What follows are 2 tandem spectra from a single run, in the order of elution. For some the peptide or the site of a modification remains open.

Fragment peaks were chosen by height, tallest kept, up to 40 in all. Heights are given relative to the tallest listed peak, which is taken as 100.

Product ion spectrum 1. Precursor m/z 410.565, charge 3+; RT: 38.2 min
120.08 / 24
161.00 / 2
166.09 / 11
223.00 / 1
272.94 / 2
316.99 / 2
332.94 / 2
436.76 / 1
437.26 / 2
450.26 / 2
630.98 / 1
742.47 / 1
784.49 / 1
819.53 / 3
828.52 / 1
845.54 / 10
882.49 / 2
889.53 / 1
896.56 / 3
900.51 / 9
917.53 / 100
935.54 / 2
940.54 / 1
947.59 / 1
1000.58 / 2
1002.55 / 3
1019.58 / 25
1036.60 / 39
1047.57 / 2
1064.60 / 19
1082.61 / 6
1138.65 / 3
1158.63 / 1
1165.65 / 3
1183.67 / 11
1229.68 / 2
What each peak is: y(1) +F (166.09); y(8) (1082.61); b(7) (917.53); b(8) +F (1064.60); b(6)-H2O (784.49); b(7)-NH3 (900.51); b(7)-H2O²⁺ (450.26); b(8)-NH3 (1047.57); a(7) (889.53); a(8) (1036.60); precursor (1229.68); immonium F (120.08)
Rank 1: FLRRKTDFF (confidence 80%)

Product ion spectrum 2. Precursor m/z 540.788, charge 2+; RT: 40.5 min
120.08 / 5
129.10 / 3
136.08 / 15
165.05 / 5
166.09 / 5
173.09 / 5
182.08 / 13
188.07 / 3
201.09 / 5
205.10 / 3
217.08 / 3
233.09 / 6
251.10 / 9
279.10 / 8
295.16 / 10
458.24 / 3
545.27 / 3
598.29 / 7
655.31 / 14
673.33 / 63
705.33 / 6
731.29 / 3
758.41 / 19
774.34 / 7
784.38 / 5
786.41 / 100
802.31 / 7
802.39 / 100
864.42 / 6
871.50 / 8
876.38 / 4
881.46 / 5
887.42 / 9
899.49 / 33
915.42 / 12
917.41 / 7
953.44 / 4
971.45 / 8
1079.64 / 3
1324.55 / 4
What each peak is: y(1) +Y (182.08); y(2) +L (295.16); b(4) (458.24); b(5) +S (545.27); b(6) +Q (673.33); b(7) +L (786.41); b(8) +L (899.49); b(6)-H2O (655.31); a(7) (758.41); a(8) (871.50); internal-EA-CO (173.09); internal-EA (201.09); immonium Y (136.08)
Rank 1: RTEASQLLY (confidence 95%)

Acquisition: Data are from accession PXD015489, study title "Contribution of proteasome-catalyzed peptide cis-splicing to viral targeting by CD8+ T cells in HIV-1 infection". organism=Homo sapiens. Experimental condition: strain: C8166; material: T cell line cells; treatment: uninfected; extract: HLA class I-bound peptides (W6/32 immunoprecipitation). The peptides were analyzed without enzymatic digestion. MS/MS acquired on Orbitrap Fusion Lumos.